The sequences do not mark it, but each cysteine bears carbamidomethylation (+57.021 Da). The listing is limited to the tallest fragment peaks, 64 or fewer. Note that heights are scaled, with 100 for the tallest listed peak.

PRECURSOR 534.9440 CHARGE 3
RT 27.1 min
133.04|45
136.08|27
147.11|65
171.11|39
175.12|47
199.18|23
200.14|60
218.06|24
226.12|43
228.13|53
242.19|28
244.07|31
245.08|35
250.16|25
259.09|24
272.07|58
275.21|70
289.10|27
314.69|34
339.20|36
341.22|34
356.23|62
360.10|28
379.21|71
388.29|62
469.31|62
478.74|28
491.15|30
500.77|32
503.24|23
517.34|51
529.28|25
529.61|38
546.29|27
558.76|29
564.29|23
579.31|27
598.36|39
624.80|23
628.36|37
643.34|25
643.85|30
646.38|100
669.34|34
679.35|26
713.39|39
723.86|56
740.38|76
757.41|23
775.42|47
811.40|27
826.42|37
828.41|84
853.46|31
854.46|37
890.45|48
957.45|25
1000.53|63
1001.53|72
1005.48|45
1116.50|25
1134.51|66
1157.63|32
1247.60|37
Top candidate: KNLLEDDEEELKK - 99%
Mods: none; Explained intensity: 57%; Source protein: Proteasome-interacting protein CIC1 (CIC1, P38779); Order not shown by the fragments: K1-L3
Ion assignments: 147.11 y1, 275.21 y2, 388.29 y3, 517.34 y4, 646.38 y5, 775.42 y6, 890.45 y7, 1005.48 y8, 503.24 y8++, 1134.51 y9, 1247.60 y10, 356.23 b3, 469.31 b4, 598.36 b5, 713.39 b6, 828.41 b7, 957.45 b8, 250.16 y4-H2O++, 628.36 y5-H2O, 314.69 y5-H2O++, 757.41 y6-H2O, 379.21 y6-H2O++, 1116.50 y9-H2O, 558.76 y9-H2O++, 226.12 b2-NH3, 339.20 b3-NH3, 200.14 NL-CO internal, 228.13 NL internal, 242.19 LK internal, 245.08 ED internal, 259.09 EE internal, 341.22 NLL internal, 360.10 EDD internal

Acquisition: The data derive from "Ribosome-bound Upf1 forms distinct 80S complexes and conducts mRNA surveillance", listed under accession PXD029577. Sample from Saccharomyces cerevisiae. Sample details: method: Orbitrap Fusion Lumos, C-terminal FLAG tag dataset. Protease used: trypsin.